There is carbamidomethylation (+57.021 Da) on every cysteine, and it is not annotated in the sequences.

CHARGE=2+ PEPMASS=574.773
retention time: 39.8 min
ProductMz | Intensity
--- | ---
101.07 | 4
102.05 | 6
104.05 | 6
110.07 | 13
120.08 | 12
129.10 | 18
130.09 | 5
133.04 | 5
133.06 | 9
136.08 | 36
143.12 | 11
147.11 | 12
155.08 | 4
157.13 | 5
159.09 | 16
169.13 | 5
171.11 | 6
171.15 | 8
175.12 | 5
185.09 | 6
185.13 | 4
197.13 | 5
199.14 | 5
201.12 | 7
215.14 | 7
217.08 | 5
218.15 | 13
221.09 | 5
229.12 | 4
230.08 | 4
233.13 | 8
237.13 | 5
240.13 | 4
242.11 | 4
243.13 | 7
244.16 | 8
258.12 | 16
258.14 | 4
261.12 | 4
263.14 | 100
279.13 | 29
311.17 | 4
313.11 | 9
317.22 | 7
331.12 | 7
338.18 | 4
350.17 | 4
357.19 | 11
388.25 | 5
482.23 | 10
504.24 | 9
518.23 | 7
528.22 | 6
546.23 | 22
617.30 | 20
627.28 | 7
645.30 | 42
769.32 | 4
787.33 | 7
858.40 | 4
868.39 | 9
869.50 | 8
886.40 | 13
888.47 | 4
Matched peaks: 263.14: y2+ +PF; 350.17: y3+ +S; 504.24: y5+ +PG; 221.09: b2+ +YG; 546.23: b5+ +STH; 645.30: b6+ +V; 886.40: b9+ +PGS; 528.22: b5-H2O+; 627.28: b6-H2O+; 868.39: b9-H2O+; 518.23: a5+; 617.30: a6+; 858.40: a9+; 155.08: int(PG); 169.13: int(VP-CO); 185.09: int(SP); 197.13: int(VP); 237.13: int(HV); 242.11: int(PGS); 338.18: int(THV); 110.07: imm. H; 120.08: imm. F; 136.08: imm. Y
Interpretation: YGSTHVPGSPF (99%)
Mods: none
Elemental formula: C53H73N13O16
Calculated mass: 1147.5298 Da
Share of listed intensity explained: 51%
Bond coverage: 5 of 10
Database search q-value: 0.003
Source protein: Filamin-A-like (LOC116305872, A0A6P8IWE9)
Location: 918-928
Cleavage: one end was not made by the enzyme
Residues the ladder does not order: Y1-G2, S3-H5, P7-G8, P10-F11

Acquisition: Organism: Actinia fragacea. Peptides were produced with trypsin as the protease. Tandem mass spectra were obtained on Q Exactive HF.